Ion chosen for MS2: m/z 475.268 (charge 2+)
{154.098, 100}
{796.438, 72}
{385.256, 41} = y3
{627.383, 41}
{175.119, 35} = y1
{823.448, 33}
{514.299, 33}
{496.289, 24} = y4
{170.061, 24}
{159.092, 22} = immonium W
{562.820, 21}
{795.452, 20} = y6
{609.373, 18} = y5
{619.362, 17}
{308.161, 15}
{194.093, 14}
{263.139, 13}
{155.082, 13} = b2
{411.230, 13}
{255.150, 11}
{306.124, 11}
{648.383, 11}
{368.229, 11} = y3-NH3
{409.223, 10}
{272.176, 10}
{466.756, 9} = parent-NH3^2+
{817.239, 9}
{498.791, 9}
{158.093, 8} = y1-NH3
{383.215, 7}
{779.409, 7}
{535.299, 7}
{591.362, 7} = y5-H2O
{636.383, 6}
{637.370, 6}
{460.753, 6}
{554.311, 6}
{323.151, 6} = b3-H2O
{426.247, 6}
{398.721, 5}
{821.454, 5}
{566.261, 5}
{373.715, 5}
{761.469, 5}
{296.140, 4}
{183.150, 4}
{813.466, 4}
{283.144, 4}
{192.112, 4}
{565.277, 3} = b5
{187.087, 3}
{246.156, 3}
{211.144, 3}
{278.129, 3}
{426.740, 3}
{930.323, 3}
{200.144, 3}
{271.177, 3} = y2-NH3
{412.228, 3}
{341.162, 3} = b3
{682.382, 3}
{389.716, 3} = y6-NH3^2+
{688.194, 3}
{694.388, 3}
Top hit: GPWLE[Dehydrated]PLR
Confidence in the match: tentative, 45%

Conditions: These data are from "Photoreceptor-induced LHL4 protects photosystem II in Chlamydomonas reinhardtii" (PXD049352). The specimen is from Chlamydomonas reinhardtii. Digested with trypsin. Instrument for these spectra: Orbitrap Exploris 480.